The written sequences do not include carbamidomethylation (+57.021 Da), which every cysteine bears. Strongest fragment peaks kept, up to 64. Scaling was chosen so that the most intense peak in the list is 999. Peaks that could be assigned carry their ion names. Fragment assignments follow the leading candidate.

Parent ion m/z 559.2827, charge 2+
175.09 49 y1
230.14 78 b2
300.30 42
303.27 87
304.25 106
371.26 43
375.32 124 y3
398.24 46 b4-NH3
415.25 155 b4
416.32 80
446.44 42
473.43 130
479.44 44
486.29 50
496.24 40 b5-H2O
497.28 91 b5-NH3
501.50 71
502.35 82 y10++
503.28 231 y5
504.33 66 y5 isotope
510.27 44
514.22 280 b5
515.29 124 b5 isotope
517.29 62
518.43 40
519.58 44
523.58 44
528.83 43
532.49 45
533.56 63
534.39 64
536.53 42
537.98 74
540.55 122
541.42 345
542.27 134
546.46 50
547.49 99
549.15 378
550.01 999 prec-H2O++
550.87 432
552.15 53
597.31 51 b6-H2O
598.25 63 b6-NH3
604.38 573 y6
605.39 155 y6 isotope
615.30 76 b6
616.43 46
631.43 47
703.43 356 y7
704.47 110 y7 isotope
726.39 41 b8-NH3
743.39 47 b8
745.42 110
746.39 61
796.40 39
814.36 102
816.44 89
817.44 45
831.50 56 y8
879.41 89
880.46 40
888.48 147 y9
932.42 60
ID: NDGQVTGASIR, secure, 99%
Molecular formula: C44H76N16O18
Precursor mass error: -1.3 ppm
Intensity explained: 53%
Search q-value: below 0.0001

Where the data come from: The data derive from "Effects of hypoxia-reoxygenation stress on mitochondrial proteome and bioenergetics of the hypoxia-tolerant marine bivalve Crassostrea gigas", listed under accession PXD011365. Biological source: Magallana gigas. The sample: material: gill mitochondria; extract: phosphoprotein-enriched mitochondrial proteins. enzyme=trypsin. Low-resolution MS/MS; allow 0.5 m/z on fragment masses.